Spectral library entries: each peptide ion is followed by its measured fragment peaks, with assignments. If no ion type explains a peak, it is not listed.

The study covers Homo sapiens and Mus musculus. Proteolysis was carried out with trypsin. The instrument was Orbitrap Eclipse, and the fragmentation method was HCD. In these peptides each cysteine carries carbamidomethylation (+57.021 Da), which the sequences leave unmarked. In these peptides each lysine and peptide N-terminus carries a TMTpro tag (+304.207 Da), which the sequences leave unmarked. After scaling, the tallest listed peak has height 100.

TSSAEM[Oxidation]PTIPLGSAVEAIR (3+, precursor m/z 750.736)
[171.1129,5.2] = int(LG)
[175.1189,9.3] = y1
[181.0972,12.1] = int(PT-H2O)
[183.1492,9.4] = int(IP-CO)
[199.1077,5.2] = int(PT)
[211.1441,3.4] = int(IP)
[277.0854,6.2] = int(EM[Oxidation])
[305.2146,4.7] = whole tag
[359.2404,6.7] = y3
[406.2623,4.9] = b1
[426.2350,3.2] = int(PLGSA)
[493.2947,5.3] = b2
[562.3159,7.4] = b3-H2O
[580.3264,15.7] = b3
[623.3687,4.8] = a4
[633.3521,4.0] = b4-H2O
[651.3637,27.7] = b4
[658.3886,3.3] = y6
[745.4207,4.9] = y7
[752.4107,6.6] = a5
[780.4058,52.3] = b5
[802.4418,21.9] = y8
[863.4423,12.3] = b6-CH4SO
[915.5251,11.0] = y9
[927.4409,22.3] = b6
[994.5672,5.6] = y10-H2O
[995.5543,3.7] = y10-NH3
[1012.5779,100.0] = y10
[1125.6615,8.3] = y11
[1323.7616,12.1] = y13
Probability: 99%